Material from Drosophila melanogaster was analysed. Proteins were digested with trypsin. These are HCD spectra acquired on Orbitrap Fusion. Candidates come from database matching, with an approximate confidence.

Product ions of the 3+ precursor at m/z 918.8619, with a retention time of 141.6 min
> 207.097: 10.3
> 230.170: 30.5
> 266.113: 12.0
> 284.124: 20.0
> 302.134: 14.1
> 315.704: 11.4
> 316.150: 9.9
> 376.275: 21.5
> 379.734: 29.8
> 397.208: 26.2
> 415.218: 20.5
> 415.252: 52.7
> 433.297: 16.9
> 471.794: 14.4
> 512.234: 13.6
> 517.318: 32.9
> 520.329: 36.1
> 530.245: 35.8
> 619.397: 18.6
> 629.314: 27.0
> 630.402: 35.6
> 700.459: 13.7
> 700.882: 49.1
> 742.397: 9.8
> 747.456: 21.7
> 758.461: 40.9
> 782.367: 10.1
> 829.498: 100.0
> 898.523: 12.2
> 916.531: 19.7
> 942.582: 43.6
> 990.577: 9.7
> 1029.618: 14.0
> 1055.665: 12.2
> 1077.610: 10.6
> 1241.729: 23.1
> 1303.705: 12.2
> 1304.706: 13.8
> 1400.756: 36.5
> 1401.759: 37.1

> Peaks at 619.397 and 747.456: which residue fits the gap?
A residue mass of 128.059, that of glutamine (Q), matches the observed gap of 128.059.

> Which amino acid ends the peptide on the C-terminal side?
Lysine (K)

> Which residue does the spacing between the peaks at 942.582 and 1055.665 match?
The step is 113.083; leucine or isoleucine (L/I) has residue mass 113.084 and matches it.

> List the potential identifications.
(tmt)-SSLIQAILGELPPESGSVQVSGK(tmt) (99%)

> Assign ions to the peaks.
376.275	y1
433.297	y2
520.329	y3
619.397	y4
747.456	y5
990.577	y8
1077.610	y9
1303.705	y11
1400.756	y12
700.882	y12(2+)
517.318	b3
630.402	b4
758.461	b5
829.498	b6
942.582	b7
1055.665	b8
1241.729	b10
415.252	y6-17(2+)
916.531	y7-17
397.208	GELP internal
230.170	cleaved tag
1304.706	y11 isotope
1401.759	y12 isotope

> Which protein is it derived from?
Uncharacterized protein, isoform C (CG10441, X2JAE9), residues 382 to 404 (shared; other genes: 1).